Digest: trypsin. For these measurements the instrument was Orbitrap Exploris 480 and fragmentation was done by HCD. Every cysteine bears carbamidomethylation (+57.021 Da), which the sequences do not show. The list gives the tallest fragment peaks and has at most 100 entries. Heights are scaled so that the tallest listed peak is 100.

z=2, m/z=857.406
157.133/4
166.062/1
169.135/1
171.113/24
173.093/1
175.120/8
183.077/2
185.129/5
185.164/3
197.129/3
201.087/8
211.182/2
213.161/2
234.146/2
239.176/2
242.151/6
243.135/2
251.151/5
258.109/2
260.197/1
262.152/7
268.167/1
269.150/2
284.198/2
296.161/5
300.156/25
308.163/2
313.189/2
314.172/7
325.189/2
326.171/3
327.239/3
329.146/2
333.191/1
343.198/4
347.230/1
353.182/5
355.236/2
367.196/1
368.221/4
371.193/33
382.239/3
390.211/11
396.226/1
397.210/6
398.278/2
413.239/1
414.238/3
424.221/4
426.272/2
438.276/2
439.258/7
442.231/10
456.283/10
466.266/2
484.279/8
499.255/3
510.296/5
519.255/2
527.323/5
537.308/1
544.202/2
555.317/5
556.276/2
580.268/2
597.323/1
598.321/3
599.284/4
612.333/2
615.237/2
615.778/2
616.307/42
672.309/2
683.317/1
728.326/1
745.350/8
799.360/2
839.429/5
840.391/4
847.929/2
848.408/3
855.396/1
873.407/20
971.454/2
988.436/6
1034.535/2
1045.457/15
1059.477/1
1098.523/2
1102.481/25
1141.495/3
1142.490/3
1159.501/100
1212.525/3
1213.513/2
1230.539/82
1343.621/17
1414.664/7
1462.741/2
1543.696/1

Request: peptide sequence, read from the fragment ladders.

The precursor's neutral mass is 1712.797 Da, given m/z 857.406 and charge 2+.

y ladder, starting at 19.018 for water plus a proton, read from the C-terminus:
y1 175.120: +156.102 = R
y2 262.152: +87.032 = S
y3 333.191: +71.039 = A
y4 390.211: +57.020 = G
y5 519.255: +129.044 = E
y6 616.307: +97.052 = P
y7 745.350: +129.043 = E
y8 873.407: +128.057 = Q
y9 988.436: +115.029 = D
y10 1045.457: +57.021 = G
y11 1102.481: +57.024 = G
y12 1159.501: +57.020 = G
y13 1230.539: +71.038 = A
y14 1343.621: +113.082 = L/I
y15 1414.664: +71.043 = A
y16 1543.696: +129.032 = E
Interval from the last y ion to the full peptide (MH+): 170.11 = perhaps A + V, or G + L/I (order unknown)

b-ion ladder, read starting at the N-terminus, from a single proton (1.007):
b2 171.113: +170.106 = perhaps A + V, or G + L/I (order unknown)
b3 300.156: +129.043 = E
b4 371.193: +71.037 = A
b5 484.279: +113.086 = L/I
b6 555.317: +71.038 = A
b7 612.333: +57.016 = G

Reading, N- to C-terminus: <170.106>EALAGGGDQEPEGASR (unresolved stretches are given as masses). L is written for L/I.

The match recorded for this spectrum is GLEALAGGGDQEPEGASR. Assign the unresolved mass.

170.106 Da is GL, whose residues add up to 170.106.
Its calculated mass is 1712.797 Da, and the precursor gives 1712.797.

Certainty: high
Fragment annotation: 157.133 = int AL-CO | 171.113 = b2 | 173.093 = int EA-CO | 175.120 = y1 | 183.077 = int EA-H2O | 185.129 = int AL | 201.087 = int EA | 242.151 = int LAG | 243.135 = int LE | 258.109 = int QE | 262.152 = y2 | 296.161 = int LEA-H2O | 300.156 = b3 | 313.189 = int ALAG | 314.172 = int LEA | 333.191 = y3 | 343.198 = a4 | 353.182 = b4-H2O | 371.193 = b4 | 390.211 = y4 | 456.283 = a5 | 466.266 = b5-H2O | 484.279 = b5 | 519.255 = y5 | 527.323 = a6 | 537.308 = b6-H2O | 555.317 = b6 | 599.284 = y6-NH3 | 612.333 = b7 | 615.778 = y13²⁺ | 616.307 = y6 | 672.309 = y14²⁺ | 728.326 = y7-NH3 | 745.350 = y7 | 848.408 = parent-H2O²⁺ | 855.396 = y8-H2O | 873.407 = y8 | 988.436 = y9 | 1045.457 = y10 | 1102.481 = y11 | 1141.495 = y12-H2O | 1142.490 = y12-H2O+i | 1159.501 = y12 | 1212.525 = y13-H2O | 1213.513 = y13-NH3 | 1230.539 = y13 | 1343.621 = y14 | 1414.664 = y15 | 1543.696 = y16